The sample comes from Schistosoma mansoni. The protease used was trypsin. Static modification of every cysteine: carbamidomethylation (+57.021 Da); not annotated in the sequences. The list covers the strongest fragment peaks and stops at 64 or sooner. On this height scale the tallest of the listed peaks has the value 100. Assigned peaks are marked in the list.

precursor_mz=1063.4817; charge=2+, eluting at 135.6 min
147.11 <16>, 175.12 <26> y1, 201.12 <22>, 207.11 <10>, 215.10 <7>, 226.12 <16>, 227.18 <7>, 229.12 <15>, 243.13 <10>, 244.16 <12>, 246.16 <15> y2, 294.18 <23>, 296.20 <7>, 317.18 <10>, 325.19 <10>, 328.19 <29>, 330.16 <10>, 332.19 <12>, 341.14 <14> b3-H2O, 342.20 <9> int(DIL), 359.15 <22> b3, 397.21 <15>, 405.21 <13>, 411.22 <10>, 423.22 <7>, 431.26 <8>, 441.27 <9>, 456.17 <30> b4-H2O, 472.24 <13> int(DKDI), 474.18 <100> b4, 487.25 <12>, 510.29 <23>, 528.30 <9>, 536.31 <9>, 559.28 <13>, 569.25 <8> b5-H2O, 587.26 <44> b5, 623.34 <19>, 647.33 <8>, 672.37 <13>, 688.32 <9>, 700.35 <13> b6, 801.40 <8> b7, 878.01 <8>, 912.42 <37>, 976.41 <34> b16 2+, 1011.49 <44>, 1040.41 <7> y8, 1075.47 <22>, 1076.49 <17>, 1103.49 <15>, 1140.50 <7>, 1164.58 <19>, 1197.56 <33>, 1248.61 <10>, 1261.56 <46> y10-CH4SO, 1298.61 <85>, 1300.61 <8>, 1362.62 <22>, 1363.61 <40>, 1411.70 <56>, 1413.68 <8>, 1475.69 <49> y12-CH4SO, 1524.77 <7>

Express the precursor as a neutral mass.
The m/z less the proton mass (1.00728), all multiplied by 2, is 2124.949 Da.

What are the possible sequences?
DDKDILTWVNEQM(ox)M(ox)EAR (very high)